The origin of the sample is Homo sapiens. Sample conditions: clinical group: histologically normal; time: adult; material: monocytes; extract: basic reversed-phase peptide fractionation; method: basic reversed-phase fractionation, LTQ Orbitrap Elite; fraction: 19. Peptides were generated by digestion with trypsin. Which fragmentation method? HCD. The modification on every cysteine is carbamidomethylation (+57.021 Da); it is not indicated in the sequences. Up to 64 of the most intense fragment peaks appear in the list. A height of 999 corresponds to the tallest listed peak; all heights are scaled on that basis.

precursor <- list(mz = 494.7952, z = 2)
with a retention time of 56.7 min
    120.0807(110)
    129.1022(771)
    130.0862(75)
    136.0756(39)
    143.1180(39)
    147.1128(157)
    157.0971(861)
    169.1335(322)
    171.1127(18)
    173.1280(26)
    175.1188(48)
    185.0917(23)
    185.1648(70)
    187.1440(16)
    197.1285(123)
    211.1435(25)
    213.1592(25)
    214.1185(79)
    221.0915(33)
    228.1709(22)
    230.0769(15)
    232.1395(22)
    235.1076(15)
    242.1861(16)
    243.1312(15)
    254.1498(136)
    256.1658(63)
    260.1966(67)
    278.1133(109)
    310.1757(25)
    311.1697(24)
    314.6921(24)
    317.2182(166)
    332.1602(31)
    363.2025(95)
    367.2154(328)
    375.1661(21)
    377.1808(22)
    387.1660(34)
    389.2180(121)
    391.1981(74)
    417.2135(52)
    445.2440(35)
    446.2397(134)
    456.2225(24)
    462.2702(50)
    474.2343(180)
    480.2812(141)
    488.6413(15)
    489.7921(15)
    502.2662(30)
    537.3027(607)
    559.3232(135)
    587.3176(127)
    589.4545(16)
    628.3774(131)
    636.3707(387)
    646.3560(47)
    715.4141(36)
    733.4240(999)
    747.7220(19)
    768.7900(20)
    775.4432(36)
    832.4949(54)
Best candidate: [+43.0058]-LVPVGYGIK (prob. 99%)
Modified residues: carbamylation on the N-terminus; Molecular formula: C47H77N11O12; Error: +0.5 ppm; Matched intensity: 80%; Bonds covered: 8 of 8; Protein: Elongation factor 1-beta (EEF1B2, P24534); Protein's organism: Homo sapiens; Order not shown by the fragments: none
Peaks accounted for: 147.11 = y1 | 260.20 = y2 | 317.22 = y3 | 480.28 = y4 | 537.30 = y5 | 636.37 = y6 | 733.42 = y7 | 367.22 = y7++ | 832.49 = y8 | 157.10 = b1 | 256.17 = b2 | 130.09 = y1-NH3 | 242.19 = y2-H2O | 462.27 = y4-H2O | 310.18 = y6-NH3++ | 129.10 = a1 | 228.17 = a2 | 143.12 = int(GI-CO) | 169.13 = int(VP-CO) | 171.11 = int(GI) | 197.13 = int(VP) | 221.09 = int(GY) | 254.15 = int(PVG) | 278.11 = int(GYG) | 377.18 = int(VGYG) | 391.20 = int(GYGI) | 417.21 = int(PVGY) | 474.23 = int(PVGYG) | 587.32 = int(PVGYGI) | 136.08 = imm(Y)